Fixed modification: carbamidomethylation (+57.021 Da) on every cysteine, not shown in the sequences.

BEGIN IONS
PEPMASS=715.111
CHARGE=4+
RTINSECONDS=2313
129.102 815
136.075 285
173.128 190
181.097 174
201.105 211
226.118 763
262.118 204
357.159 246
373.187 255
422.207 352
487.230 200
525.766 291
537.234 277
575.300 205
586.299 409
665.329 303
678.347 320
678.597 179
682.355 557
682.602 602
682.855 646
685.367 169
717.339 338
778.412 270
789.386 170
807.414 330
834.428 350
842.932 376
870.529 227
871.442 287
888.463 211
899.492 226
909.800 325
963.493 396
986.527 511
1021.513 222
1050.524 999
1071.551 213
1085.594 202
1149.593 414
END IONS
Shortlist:
1. MPQFNVVNDKASYTLVSGQLKDM[Oxidation]QK (near certain, 99%)
Molecular formula: C124H201N33O40S2; Theoretical neutral mass: 2856.4150 Da; Backbone bonds with an ion: 13 of 24; Precursor neutral mass: 2856.415 Da; Residues whose order the peaks leave open: P2-Q3, F4-V6, N8-K10, S12-L15, G18-Q19, M23-K25
Annotated peaks: 422.207 y3 +M[Oxidation]QK; 537.234 y4 +D; 665.329 y5 +K; 778.412 y6 +L; 963.493 y8 +GQ; 1050.524 y9 +S; 525.766 y9++; 1149.593 y10 +V; 575.300 y10++; 807.414 y14++; 842.932 y15++ +A; 1021.513 y18++ +NDK; 834.428 y22+++; 682.355 y24++++ +PQ; 357.159 b3 +MPQ; 717.339 b6 +FNV; 129.102 y1-H2O; 888.463 y7-H2O; 899.492 y8-CH4SO; 986.527 y9-CH4SO; 1085.594 y10-CH4SO; 201.105 a2; 226.118 internal-PQ; 262.118 internal-FN; 373.187 internal-PQF; 487.230 internal-PQFN; 586.299 internal-PQFNV; 685.367 internal-PQFNVV; 136.075 immonium Y; 682.602 y24++++ iso1; 682.855 y24++++ iso2

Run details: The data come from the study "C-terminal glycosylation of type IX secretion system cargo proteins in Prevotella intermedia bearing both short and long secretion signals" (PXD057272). The sample comes from Prevotella intermedia ATCC 25611 = DSM 20706. Experimental condition: strain: ATCC 25611; medium: brain-heart infusion and tryptic soy broth with hemin, vitamin K and cysteine; time: 24 h growth. For digestion, trypsin was used. The mass spectrometer used for acquisition was Orbitrap Fusion Lumos.